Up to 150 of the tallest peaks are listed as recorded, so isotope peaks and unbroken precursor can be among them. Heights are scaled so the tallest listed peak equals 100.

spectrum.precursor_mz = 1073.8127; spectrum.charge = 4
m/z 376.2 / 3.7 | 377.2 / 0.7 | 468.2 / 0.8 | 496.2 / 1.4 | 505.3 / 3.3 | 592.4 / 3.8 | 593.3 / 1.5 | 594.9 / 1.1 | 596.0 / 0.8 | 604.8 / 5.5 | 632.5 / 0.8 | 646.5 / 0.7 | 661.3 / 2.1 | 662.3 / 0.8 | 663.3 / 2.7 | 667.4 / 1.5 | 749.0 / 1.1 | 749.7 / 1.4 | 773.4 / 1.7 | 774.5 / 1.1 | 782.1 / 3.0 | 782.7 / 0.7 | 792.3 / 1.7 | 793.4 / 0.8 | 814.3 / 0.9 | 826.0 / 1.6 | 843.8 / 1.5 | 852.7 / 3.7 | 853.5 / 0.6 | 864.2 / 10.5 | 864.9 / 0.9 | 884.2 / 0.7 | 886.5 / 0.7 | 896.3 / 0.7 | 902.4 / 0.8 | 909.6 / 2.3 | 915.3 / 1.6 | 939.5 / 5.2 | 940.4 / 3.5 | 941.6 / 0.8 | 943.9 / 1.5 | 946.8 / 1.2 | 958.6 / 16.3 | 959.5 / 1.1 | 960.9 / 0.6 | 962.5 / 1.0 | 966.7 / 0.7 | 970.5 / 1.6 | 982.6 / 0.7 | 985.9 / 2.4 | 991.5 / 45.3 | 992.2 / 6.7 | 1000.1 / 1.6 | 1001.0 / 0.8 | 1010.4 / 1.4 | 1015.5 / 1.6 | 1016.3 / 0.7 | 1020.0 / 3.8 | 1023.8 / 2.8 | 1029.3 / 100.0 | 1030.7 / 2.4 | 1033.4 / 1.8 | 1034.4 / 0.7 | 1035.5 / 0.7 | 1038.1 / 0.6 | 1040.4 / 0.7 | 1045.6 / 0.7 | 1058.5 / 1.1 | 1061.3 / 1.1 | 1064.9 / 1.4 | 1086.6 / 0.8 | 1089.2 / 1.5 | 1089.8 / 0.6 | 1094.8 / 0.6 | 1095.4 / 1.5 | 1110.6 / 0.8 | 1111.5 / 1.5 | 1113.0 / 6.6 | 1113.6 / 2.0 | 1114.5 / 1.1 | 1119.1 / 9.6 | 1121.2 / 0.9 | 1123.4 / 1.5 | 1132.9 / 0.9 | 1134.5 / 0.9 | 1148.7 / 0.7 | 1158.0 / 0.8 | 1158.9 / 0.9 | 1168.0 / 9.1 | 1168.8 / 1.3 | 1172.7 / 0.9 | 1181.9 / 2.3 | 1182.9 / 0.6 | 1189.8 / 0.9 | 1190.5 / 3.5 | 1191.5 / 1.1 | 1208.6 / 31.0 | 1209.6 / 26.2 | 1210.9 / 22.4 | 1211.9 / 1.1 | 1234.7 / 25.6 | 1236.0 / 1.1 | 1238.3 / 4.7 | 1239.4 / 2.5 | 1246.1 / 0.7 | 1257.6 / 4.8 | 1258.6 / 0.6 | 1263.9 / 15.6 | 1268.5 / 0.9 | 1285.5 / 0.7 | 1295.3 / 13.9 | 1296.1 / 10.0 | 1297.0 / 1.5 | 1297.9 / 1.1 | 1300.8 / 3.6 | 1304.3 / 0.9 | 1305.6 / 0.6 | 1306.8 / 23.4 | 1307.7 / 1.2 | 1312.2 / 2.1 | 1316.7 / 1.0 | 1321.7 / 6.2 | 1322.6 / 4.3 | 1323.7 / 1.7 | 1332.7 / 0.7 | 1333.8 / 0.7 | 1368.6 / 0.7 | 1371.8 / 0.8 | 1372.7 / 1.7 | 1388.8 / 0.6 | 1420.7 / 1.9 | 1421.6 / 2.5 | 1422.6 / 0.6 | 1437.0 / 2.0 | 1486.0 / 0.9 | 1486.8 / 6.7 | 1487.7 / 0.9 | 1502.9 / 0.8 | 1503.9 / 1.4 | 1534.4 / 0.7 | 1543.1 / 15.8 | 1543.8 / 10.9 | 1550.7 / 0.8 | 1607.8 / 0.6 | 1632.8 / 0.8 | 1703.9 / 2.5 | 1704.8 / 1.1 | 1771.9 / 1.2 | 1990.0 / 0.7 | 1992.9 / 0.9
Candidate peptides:
1. [TMT6plex]-LGTIRPSSSVMNM[Oxidation]HEIYTVLNPGEVLPTAFEASEK[TMT6plex] (confidence 50%)
2. [TMT6plex]-LGTIRPSSSVM[Oxidation]NMHEIYTVLNPGEVLPTAFEASEK[TMT6plex] (confidence 45%)
Localization is not certain.
Measured neutral mass: 4291.222 Da
Peak labels, taking the likeliest candidate: y1 (376.2) | y1+i (377.2) | y2 (505.3) | y3 (592.4) | y3+i (593.3) | y9^2 (604.8) | y10^2 (661.3) | y4 (663.3) | y14^2 (852.7) | b21^3 (864.2) | y6 (939.5) | y6+i (940.4) | b24^3 (958.6) | b25^3 (991.5) | b26^3 (1029.3) | y28^3 (1113.6) | b29^3 (1119.1) | b30^3 (1168.0) | b19^2 (1181.9) | y9-H2O (1190.5) | y9-H2O+i (1191.5) | y9 (1208.6) | y9+i (1209.6) | b31^3 (1210.9) | b32^3 (1234.7) | b20^2 (1238.3) | b21^2 (1295.3) | b34^3 (1306.8) | y10 (1321.7) | y10+i (1322.6) | b26^2 (1543.1) | y14 (1703.9) | y14+i (1704.8)

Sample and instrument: The sample was taken from Homo sapiens. The proteins were cleaved with trypsin. The fragmentation method was CID, and the measurements were made on Orbitrap Fusion. Fragment tolerance: 0.5 m/z.